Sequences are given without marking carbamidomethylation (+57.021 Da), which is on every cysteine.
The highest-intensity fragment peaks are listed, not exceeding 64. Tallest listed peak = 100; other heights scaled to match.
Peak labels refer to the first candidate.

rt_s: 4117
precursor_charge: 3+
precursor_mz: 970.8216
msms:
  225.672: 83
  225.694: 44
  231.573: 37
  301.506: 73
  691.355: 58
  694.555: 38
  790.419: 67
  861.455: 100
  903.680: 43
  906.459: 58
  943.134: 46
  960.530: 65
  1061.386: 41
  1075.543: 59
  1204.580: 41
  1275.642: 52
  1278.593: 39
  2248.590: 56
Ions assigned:
691.355 y6
790.419 y7
861.455 y8
960.530 y9
1075.543 y10
1204.580 y11
1275.642 y12
906.459 b9
Rank 1: LHEGADAVLAEGLDMLAEDVAVNTAMVR 90%
Modifications: none

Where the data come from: The material is from Streptomyces peucetius subsp. caesius. Enzyme used for proteolysis: trypsin. Instrument: Q Exactive HF, HCD.